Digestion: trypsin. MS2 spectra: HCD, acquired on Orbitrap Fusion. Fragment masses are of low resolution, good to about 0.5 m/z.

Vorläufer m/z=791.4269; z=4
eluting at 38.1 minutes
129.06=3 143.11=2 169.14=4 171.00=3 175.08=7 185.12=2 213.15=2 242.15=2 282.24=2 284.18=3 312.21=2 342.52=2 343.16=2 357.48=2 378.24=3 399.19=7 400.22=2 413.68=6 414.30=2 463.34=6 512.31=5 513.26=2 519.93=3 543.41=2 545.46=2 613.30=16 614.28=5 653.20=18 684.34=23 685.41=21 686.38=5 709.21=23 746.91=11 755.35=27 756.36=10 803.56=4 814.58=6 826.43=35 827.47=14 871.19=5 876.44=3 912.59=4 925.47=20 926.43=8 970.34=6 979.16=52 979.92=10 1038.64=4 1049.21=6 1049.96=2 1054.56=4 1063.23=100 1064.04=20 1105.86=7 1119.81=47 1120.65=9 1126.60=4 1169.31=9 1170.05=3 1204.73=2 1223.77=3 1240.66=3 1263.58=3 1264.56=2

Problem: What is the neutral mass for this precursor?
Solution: 3161.678 Da, the result of (m/z minus 1.00728) times 4.

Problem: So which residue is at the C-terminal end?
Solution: Residue: arginine (R).

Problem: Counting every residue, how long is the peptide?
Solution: The peptide is 28 residues long.

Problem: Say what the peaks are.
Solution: 175.08 is y1 +R; 312.21 is y2 +H; 399.19 is y3 +S; 512.31 is y4 +L; 613.30 is y5 +T; 684.34 is y6 +A; 755.35 is y7 +A; 378.24 is y7++; 826.43 is y8 +A; 413.68 is y8++; 925.47 is y9 +V; 463.34 is y9++; 1038.64 is y10 +I; 519.93 is y10++; 171.00 is b2 +GL; 876.44 is b7; 1126.60 is b9 +LH; 1263.58 is b10 +H; 814.58 is b13++ +HVQ; 871.19 is b14++ +I; 979.16 is b16++ +TD; 653.20 is b16+++; 1063.23 is b18++ +PA; 709.21 is b18+++; 1119.81 is b19++ +I; 746.91 is b19+++; 1169.31 is b20++ +V; 1204.73 is b21++ +A; 1240.66 is b22++ +A; 143.11 is a2; 400.22 is y3 isotope; 513.26 is y4 isotope; 614.28 is y5 isotope; 756.36 is y7 isotope; 827.47 is y8 isotope; 926.43 is y9 isotope; 1264.56 is b10 isotope

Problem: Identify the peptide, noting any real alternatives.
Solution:
  GLKERYELHHHVQITDPAIVAAATLSHR [almost certain]

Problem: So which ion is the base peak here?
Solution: The peak at m/z 1063.23 is assigned to b18++, which represents the first 18 residues (GLKERYELHHHVQITDPA), charge 2+.